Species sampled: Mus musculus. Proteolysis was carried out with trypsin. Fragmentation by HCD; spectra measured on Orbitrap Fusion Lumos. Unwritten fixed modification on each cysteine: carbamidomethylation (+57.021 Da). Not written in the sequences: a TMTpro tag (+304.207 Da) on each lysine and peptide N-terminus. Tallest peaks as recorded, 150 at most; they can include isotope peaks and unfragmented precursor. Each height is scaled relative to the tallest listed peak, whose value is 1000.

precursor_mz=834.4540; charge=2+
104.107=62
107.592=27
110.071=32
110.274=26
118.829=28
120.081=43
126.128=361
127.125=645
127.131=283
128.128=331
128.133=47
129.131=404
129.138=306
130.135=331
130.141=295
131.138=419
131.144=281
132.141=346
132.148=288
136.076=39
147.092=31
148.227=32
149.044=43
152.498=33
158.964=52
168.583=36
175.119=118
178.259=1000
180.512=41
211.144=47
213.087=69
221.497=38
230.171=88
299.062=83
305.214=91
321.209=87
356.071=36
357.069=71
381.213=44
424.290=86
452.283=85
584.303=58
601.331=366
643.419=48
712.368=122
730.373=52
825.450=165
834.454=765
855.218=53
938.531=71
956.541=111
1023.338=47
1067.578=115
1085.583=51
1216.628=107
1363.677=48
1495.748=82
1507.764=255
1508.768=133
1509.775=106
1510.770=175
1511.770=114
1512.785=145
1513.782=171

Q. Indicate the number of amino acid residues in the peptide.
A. Residues: 11.

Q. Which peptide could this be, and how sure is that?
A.
1. FMELLEPLSER: 0.99

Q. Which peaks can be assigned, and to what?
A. 120.081 Imm-F | 126.128 tag reporter | 127.125 tag reporter | 127.131 tag reporter | 128.128 tag reporter | 128.133 tag reporter | 129.131 tag reporter | 129.138 tag reporter | 130.135 tag reporter | 130.141 tag reporter | 131.138 tag reporter | 131.144 tag reporter | 132.141 tag reporter | 132.148 tag reporter | 175.119 y1 | 305.214 intact tag | 424.290 a1 | 452.283 b1 | 584.303 y5-17 | 601.331 y5 | 712.368 b3 | 730.373 y6 | 825.450 b4 | 834.454 precursor^2 | 938.531 b5 | 956.541 y8 | 1067.578 b6 | 1085.583 y9 | 1216.628 y10

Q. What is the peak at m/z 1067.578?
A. m/z 1067.578, ion b6, the first 6 residues (FMELLE), charge 1+.